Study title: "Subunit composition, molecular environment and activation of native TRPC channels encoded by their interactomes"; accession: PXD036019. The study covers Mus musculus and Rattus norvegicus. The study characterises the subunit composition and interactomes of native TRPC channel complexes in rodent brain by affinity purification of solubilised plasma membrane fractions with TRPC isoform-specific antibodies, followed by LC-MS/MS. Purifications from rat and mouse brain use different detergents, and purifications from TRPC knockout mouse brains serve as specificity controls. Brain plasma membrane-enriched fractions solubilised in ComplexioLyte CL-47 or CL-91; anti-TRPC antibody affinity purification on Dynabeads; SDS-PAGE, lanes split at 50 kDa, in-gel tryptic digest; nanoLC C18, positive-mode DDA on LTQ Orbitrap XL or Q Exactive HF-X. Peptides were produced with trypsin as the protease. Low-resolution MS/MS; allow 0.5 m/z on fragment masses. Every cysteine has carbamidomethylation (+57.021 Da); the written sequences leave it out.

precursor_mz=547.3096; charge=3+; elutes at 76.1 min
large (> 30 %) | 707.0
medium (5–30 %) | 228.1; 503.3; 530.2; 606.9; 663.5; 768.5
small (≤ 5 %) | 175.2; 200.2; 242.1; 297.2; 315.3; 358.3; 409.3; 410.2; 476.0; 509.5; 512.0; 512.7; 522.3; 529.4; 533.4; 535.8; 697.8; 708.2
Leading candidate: NLSLFDLTTLIHPR
Confidence: 0.99
PTMs: none
Formula: C75H122N20O21
Calculated mass: 1638.9093 Da
Mass error: -1.4 ppm
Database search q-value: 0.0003
Observed mass: 1638.907 Da
Ions assigned:
ion	m/z
a2	200.2
b2	228.1
b3-H2O	297.2
b9²⁺	503.3
y10²⁺	606.9
y11²⁺	663.5
y12²⁺	707.0